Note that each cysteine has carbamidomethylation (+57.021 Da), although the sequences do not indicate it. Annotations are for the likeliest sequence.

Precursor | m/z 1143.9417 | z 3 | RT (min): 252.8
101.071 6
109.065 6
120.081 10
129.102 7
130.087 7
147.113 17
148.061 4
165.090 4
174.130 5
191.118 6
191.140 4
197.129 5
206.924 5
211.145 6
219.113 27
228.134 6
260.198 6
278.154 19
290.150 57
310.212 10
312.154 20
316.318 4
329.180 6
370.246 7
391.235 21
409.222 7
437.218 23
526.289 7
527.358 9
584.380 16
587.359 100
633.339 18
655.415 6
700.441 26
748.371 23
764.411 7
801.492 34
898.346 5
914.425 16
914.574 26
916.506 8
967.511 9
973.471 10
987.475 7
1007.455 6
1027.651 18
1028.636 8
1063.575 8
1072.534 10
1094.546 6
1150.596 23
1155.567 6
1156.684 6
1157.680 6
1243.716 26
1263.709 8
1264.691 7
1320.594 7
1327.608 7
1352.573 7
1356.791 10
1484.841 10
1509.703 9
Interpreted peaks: y1 +K at 147.113 | y2 +M at 278.154 | y3 +L at 391.235 | y5 +PV at 587.359 | y6 +L at 700.441 | y7 +T at 801.492 | y8 +L at 914.574 | y9 +L at 1027.651 | y10 +E at 1156.684 | y11 +S at 1243.716 | y12 +L at 1356.791 | b2 +AF at 219.113 | b3 +A at 290.150 | b4 +F at 437.218 | b6 +PV at 633.339 | b7 +D at 748.371 | b9 +PQ at 973.471 | b10 +V at 1072.534 | y1-H2O at 129.102 | y1-NH3 at 130.087 | a2 at 191.118 | a4 at 409.222 | internal-PV at 197.129 | internal-LP at 211.145 | internal-QV at 228.134 | internal-LPV at 310.212 | internal-PVD at 312.154 | internal-QLS at 329.180 | Q immonium at 101.071 | F immonium at 120.081 | y10 isotope at 1157.680
Putative peptide: AFAFPVDPQVQSAADETAVQLSELLTLPVLMK picked at isotope +1
Reliability: probable, 90%
Modifications: none
Formula: C156H250N36O48S
Backbone bonds with an ion: 18 of 31
From protein: Gamma-tubulin complex component 6 (TUBGCP6, Q96RT7)
Position in protein: 1454-1485
Organism: Homo sapiens

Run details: This one is from Homo sapiens. Recorded for this sample: material: cell line; strain: OVISE. Proteins were proteolysed with trypsin. Fragment ions were generated by HCD.